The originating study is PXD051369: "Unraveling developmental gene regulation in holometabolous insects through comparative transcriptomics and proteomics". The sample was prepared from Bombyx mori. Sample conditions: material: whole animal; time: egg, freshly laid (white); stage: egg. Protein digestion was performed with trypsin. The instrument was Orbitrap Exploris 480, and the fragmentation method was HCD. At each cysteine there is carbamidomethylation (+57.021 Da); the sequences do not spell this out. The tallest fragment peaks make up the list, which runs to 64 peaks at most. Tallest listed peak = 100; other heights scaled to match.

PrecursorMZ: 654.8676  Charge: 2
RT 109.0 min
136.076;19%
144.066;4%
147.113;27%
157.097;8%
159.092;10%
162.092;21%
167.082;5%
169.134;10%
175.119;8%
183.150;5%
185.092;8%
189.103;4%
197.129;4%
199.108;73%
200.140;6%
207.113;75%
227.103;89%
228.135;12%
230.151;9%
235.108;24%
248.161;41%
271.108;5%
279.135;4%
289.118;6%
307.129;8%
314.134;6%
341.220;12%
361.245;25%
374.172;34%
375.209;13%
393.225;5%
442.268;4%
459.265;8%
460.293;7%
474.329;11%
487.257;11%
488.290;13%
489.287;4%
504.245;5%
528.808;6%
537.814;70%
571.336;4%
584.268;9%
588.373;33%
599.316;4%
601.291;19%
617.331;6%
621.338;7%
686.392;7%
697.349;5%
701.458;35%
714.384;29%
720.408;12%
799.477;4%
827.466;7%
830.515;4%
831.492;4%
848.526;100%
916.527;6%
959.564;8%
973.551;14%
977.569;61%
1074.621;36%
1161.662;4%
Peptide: FSPEFINILTK (confidence 90%)
Formula: C63H97N13O17 | Theoretical neutral mass: 1307.7125 Da | Precursor mass error: +6.2 ppm | Explained intensity: 78% | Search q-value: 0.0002 | Neutral mass: 1307.721 Da | Stretches of unproven order: none
Marked peaks:
| m/z | ion |
|---|---|
| 147.113 | y1 |
| 248.161 | y2 |
| 361.245 | y3 |
| 474.329 | y4 |
| 588.373 | y5 |
| 701.458 | y6 |
| 848.526 | y7 |
| 977.569 | y8 |
| 489.287 | y8^2 |
| 1074.621 | y9 |
| 537.814 | y9^2 |
| 1161.662 | y10 |
| 235.108 | b2 |
| 230.151 | y2-18 |
| 830.515 | y7-18 |
| 831.492 | y7-17 |
| 959.564 | y8-18 |
| 528.808 | y9-18^2 |
| 207.113 | a2 |
| 157.097 | SP-28 internal |
| 167.082 | SP-18 internal |
| 185.092 | SP internal |
| 199.108 | PE-28 internal |
| 200.140 | IN-28 internal |
| 227.103 | PE internal |
| 228.135 | IN internal |
| 314.134 | SPE internal |
| 341.220 | INI internal |
| 374.172 | PEF internal |
| 442.268 | NILT internal |
| 487.257 | PEFI internal |
| 488.290 | FINI internal |
| 504.245 | EFIN internal |
| 714.384 | PEFINI internal |